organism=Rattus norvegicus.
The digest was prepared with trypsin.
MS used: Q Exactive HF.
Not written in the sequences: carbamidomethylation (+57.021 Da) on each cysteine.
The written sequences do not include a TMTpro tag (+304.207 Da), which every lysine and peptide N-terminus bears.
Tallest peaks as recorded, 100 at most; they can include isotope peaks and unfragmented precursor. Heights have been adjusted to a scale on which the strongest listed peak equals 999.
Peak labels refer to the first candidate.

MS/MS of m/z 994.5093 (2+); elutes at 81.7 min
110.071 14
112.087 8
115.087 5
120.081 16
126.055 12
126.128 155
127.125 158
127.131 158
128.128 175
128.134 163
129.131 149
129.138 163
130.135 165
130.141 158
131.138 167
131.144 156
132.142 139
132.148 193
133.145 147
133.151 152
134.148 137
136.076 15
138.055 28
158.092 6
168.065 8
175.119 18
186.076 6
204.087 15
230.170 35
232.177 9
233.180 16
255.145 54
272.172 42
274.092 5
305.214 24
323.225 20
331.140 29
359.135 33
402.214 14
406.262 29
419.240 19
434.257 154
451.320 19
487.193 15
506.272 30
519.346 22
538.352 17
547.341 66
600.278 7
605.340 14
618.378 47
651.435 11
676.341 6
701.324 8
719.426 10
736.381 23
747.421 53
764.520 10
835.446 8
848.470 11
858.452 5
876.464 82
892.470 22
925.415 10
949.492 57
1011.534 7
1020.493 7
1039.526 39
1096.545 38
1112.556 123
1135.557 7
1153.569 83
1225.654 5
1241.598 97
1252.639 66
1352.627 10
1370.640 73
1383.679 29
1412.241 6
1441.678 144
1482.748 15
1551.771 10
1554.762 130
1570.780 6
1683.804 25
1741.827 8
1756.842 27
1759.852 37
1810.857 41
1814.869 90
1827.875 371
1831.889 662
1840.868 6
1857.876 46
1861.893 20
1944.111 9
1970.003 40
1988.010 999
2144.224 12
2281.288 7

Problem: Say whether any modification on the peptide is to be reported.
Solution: No modifications to list.

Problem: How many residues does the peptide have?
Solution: Its length is 15 residues.

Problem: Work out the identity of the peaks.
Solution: 175.12 [y1 +R], 272.17 [y2 +P], 419.24 [y3 +F], 506.27 [y4 +S], 605.34 [y5 +V], 736.38 [y6 +M], 835.45 [y7 +V], 892.47 [y8 +G], 949.49 [y9 +G], 1112.56 [y10 +Y], 1241.60 [y11 +E], 1370.64 [y12 +E], 1441.68 [y13 +A], 1554.76 [y14 +I], 434.26 [b1 +E], 547.34 [b2 +I], 618.38 [b3 +A], 747.42 [b4 +E], 876.46 [b5 +E], 1039.53 [b6 +Y], 1096.55 [b7 +G], 1153.57 [b8 +G], 1252.64 [b9 +V], 1383.68 [b10 +M], 1482.75 [b11 +V], 158.09 [y1-NH3], 255.15 [y2-NH3], 402.21 [y3-NH3], 1352.63 [y12-H2O], 858.45 [b5-H2O], 1135.56 [b8-H2O], 1551.77 [b12-H2O], 406.26 [a1], 519.35 [a2], 719.43 [a4], 848.47 [a5], 1011.53 [a6], 1988.01 [prec], 112.09 [imm R-NH3], 120.08 [imm F], 136.08 [imm Y], 305.21 [cleaved tag], 126.13 [tag reporter], 127.13 [tag reporter], 127.13 [tag reporter], 128.13 [tag reporter], 128.13 [tag reporter], 129.13 [tag reporter], 129.14 [tag reporter], 130.14 [tag reporter], 130.14 [tag reporter], 131.14 [tag reporter], 131.14 [tag reporter], 132.14 [tag reporter], 132.15 [tag reporter], 133.15 [tag reporter], 133.15 [tag reporter], 134.15 [tag reporter]

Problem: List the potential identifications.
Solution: EIAEEYGGVMVSFPR, probability 0.99

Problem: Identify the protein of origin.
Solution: Vigilin (Hdlbp, Q9Z1A6), residues 825 to 839.

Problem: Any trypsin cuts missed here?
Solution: No site was missed.

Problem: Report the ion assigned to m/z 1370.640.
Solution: m/z 1370.640 is y12: the last 12 residues (EEYGGVMVSFPR), charge 1+.